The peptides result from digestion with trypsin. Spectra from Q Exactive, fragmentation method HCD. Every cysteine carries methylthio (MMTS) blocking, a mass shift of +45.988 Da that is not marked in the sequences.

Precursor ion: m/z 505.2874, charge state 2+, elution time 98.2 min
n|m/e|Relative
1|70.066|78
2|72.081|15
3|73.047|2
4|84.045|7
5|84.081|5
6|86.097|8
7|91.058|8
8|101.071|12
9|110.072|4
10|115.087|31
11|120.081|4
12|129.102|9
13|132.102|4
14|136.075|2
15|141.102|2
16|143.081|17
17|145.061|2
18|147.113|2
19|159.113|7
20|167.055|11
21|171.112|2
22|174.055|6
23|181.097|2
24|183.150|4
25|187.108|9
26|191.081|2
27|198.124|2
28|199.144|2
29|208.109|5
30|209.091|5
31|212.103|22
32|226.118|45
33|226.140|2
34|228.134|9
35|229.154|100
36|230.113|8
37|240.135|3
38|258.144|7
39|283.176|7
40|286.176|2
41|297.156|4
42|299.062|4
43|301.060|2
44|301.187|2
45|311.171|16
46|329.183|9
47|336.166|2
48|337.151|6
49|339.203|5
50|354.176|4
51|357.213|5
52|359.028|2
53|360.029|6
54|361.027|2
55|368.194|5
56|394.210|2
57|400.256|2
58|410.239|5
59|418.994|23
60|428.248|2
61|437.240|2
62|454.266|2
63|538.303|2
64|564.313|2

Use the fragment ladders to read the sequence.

The neutral mass of the precursor (m/z 505.2874, 2+) is 1008.560 Da.

y ladder (C-terminus first), start = water + proton (19.018):
y1 132.102: +113.084 = L/I
y2 229.154: +97.052 = P
y3 357.213: +128.059 = Q
y4 454.266: +97.053 = P
End of the y ladder to MH+: 555.30 = an unresolved gap

Here is the b series, read from the N-terminus and starting from a proton (1.007):
b2 143.081: +142.074 = maybe A + A
b3 230.113: +87.032 = S
b4 329.183: +99.070 = V
b5 428.248: +99.065 = V

From b 428.248, y 454.266 and the neutral mass: 128.06 = Q

These singly charged ions give only part of the sequence: <142.074>SVVQPQPL. L is written for L/I.

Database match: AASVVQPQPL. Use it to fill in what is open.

The gap of 142.074 is AA, calculated 142.074.
Peptide mass: 1008.560 Da (calculated).

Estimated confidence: high
Identified fragments: 70.066 [imm. P]; 72.081 [imm. V]; 84.045 [imm. Q-NH3]; 86.097 [imm. L/I]; 101.071 [imm. Q]; 115.087 [a2]; 132.102 [y1]; 143.081 [b2]; 159.113 [internal SV-CO]; 187.108 [internal SV]; 198.124 [internal QP-CO]; 199.144 [internal VV]; 212.103 [b3-H2O]; 226.118 [internal QP]; 228.134 [internal VQ]; 229.154 [y2]; 230.113 [b3]; 240.135 [internal ASV-H2O]; 258.144 [internal ASV]; 286.176 [internal SVV]; 301.187 [a4]; 311.171 [b4-H2O]; 329.183 [b4]; 339.203 [y3-H2O]; 354.176 [internal QPQ]; 357.213 [y3]; 400.256 [a5]; 410.239 [b5-H2O]; 428.248 [b5]; 437.240 [y4-NH3]; 454.266 [y4]; 538.303 [b6-H2O]